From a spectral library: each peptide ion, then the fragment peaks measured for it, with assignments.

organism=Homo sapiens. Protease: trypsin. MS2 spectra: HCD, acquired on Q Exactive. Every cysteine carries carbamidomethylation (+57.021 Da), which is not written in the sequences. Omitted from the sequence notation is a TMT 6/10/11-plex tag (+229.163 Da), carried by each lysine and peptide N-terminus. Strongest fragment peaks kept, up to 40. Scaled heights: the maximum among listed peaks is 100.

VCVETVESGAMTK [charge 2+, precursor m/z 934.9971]
230.170	100	tag ion
260.106	5	CV internal
284.655	6	?
301.244	31	a1
329.238	35	b1
376.275	41	y1
398.712	28	?
461.275	6	a2
464.230	17	?
477.323	34	y2
489.269	45	b2
560.343	21	a3
584.801	8	?
588.339	17	b3
608.366	18	y3
645.372	5	?
689.388	5	a4
717.380	37	b4
736.420	13	y5
790.434	6	a5
796.415	20	?
800.417	6	b5-H2O
818.425	26	b5
823.451	24	y6
917.497	19	b6
927.455	14	?
952.496	24	y7
1040.544	5	?
1046.536	8	b7
1051.576	6	y8
1152.613	18	y9
1190.593	7	b9
1244.377	5	?
1261.625	14	b10
1281.657	8	y10
1540.750	16	y12
1696.868	8	?
1711.879	8	?
1713.869	15	?
1714.866	37	?
Confidence: 99%

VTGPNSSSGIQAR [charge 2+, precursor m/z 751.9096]
158.092	5	y1-NH3
173.150	4	?
175.119	21	y1
186.153	3	?
230.170	100	tag ion
301.244	46	a1
329.239	58	b1
339.178	4	?
340.161	3	?
357.188	5	y3-NH3
374.215	4	y3
386.260	8	?
393.221	5	?
430.286	25	b2
462.242	4	?
487.308	17	b3
544.321	9	y5
698.400	5	b5
718.385	10	y7
729.901	4	?
743.391	5	precursor-NH3 2+
757.440	4	?
805.418	4	y8
872.469	4	b7
929.431	3	?
998.513	3	b9-H2O
1016.517	43	b9
1073.536	39	y11
1101.602	4	?
1129.602	14	b10
1130.558	5	?
1174.580	68	y12
1273.648	17	?
1328.682	5	?
1331.674	5	?
1344.684	24	?
1345.688	44	?
1347.697	32	?
1348.693	43	?
1511.065	3	?
Confidence: 99%

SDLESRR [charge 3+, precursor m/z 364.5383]
120.081	3	?
136.076	6	?
157.126	12	?
158.093	10	y1-NH3
170.121	11	?
175.119	57	y1
186.153	3	?
209.630	41	y3 2+
215.139	3	?
227.114	7	?
230.170	77	tag ion
248.181	46	?
250.670	5	?
262.151	9	?
273.212	7	?
284.176	32	?
289.208	13	a1
301.207	8	?
317.203	11	b1
322.187	7	?
330.693	37	y5 2+
360.245	8	?
367.229	3	?
376.276	13	?
401.226	21	y3-NH3
413.717	12	?
415.287	4	?
418.252	6	y3
430.250	3	?
431.719	4	?
432.229	100	b2
459.247	9	b6 2+
464.240	8	?
468.253	13	?
469.247	8	?
512.257	11	?
530.269	19	y4-NH3
530.314	6	?
545.315	15	b3
674.357	9	b4
Confidence: 95%

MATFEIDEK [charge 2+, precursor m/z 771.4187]
136.076	35	?
158.092	9	?
175.119	30	?
181.097	16	?
201.123	11	?
208.097	9	?
214.155	11	?
225.123	17	?
230.170	100	tag ion
242.150	36	?
247.108	9	?
248.180	12	?
264.134	9	?
275.103	11	?
292.129	32	?
306.159	26	?
308.155	12	?
333.216	19	a1
361.211	34	b1
376.275	34	y1
405.214	9	?
432.248	29	b2
435.202	13	?
503.252	9	?
503.751	16	?
505.320	51	y2
533.296	27	b3
620.345	20	y3
680.364	12	b4
725.354	21	?
733.430	14	y4
809.407	36	b5
862.471	10	y5
922.492	13	b6
1009.542	11	y6
1037.516	31	b7
1110.585	11	y7
1181.622	13	y8
1384.700	30	?
1387.712	17	?
Confidence: 99%

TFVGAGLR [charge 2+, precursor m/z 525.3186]
120.081	9	Imm-F
136.076	15	?
143.118	9	?
158.092	26	y1-NH3
173.149	10	?
175.119	66	y1
175.156	6	?
176.159	6	?
186.152	6	?
188.159	10	?
230.170	100	tag ion
248.181	21	?
271.176	13	y2-NH3
287.191	10	?
303.223	14	a1
328.198	13	y3-NH3
331.218	22	b1
376.275	36	?
393.232	7	?
450.290	8	a2
456.256	12	y5-NH3
473.282	15	y5
478.287	30	b2
487.308	12	?
506.317	8	?
549.360	7	a3
572.353	15	y6
577.354	19	b3
634.376	44	b4
677.418	9	a5
705.414	26	b5
719.420	25	y7
762.434	61	b6
820.468	25	?
847.522	6	?
877.492	8	?
891.497	21	?
892.502	48	?
894.512	42	?
895.509	47	?
Confidence: 99%